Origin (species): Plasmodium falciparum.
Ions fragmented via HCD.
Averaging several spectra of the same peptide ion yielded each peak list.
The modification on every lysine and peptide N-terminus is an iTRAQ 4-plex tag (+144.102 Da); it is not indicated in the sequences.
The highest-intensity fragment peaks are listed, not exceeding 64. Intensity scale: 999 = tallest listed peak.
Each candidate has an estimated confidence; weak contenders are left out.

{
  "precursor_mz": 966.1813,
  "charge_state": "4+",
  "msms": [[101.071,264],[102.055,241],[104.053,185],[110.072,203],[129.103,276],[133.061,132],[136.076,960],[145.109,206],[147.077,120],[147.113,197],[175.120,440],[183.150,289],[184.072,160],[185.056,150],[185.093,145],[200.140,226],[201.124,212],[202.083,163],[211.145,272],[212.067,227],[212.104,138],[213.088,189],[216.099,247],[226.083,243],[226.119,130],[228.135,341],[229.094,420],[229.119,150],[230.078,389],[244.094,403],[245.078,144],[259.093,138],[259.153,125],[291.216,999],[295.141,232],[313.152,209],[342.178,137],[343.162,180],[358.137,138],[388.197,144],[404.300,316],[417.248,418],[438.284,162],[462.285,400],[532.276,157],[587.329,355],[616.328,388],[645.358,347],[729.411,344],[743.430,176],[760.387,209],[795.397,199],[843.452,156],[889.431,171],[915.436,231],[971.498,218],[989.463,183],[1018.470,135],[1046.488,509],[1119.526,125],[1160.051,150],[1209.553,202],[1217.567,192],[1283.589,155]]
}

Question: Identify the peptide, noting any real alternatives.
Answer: NENLLNENNMDNINMQEKS(ph)ETEEDLDLER
Confidence in the match: fairly high, 90%
Not ruled out: NENLLNENNMDNINMQEKSET(ph)EEDLDLER (very low, 5%)

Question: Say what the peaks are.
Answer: 101.071 (imm(Q)) | 102.055 (imm(E)) | 104.053 (imm(M)) | 145.109 (intact tag) | 175.120 (y1) | 259.153 (b1) | 342.178 (int. NIN) | 343.162 (int. DNI) | 358.137 (int. NEN) | 388.197 (b2) | 417.248 (y3) | 532.276 (y4) | 645.358 (y5) | 760.387 (y6) | 795.397 (y12-H3PO4^2) | 889.431 (y7) | 971.498 (b7) | 989.463 (y15-H3PO4^2) | 1018.470 (y8) | 1046.488 (y16-H3PO4^2) | 1119.526 (y9) | 1160.051 (y18-H3PO4^2) | 1217.567 (y19-H3PO4^2)

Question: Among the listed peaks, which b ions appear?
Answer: b1, b2 and b7.